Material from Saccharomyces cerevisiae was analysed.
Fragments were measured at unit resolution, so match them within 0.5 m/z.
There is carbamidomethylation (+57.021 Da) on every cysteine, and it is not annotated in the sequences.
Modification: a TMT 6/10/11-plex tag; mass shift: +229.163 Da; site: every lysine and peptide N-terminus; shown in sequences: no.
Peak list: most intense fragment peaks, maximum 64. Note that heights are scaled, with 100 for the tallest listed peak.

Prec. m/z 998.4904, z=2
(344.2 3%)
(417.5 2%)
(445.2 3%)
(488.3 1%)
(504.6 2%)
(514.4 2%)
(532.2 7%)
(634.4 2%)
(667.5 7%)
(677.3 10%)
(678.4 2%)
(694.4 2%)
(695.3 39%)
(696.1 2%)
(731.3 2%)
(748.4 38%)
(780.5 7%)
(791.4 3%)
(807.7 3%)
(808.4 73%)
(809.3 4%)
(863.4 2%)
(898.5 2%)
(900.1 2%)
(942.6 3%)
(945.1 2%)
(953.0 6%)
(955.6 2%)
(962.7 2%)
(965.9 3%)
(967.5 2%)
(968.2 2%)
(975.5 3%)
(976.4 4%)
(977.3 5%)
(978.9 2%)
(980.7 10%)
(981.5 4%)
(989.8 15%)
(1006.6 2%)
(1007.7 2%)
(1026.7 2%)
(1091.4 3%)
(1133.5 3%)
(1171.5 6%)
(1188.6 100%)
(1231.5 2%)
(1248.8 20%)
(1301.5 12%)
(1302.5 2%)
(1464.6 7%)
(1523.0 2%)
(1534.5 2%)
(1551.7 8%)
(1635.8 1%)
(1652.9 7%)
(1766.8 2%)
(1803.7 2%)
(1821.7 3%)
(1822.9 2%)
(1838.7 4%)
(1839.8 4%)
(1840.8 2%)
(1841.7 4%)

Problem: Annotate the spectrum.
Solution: 445.2: b(2); 514.4: b(3)-H2O; 532.2: b(3); 634.4: y(5); 677.3: b(4)-H2O; 695.3: b(4); 696.1: b(4)+i; 731.3: y(6)-NH3; 748.4: y(6); 780.5: a(5); 791.4: b(5)-NH3; 808.4: b(5); 809.3: b(5)+i; 863.4: y(7); 977.3: y(8); 989.8: precursor-H2O^2; 1091.4: y(9); 1133.5: b(8); 1171.5: y(10)-NH3; 1188.6: y(10); 1231.5: b(9)-NH3; 1248.8: b(9); 1301.5: y(11); 1302.5: y(11)+i; 1464.6: y(12); 1551.7: y(13); 1652.9: y(14); 1821.7: b(14); 1822.9: b(14)+i

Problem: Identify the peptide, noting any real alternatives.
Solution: NTSYIPNNDNCLSVR
Certainty: confident, 99%
Runners-up: -

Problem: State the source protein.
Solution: Ribosome biogenesis protein UTP30 (UTP30, P36144), residues 186 to 200.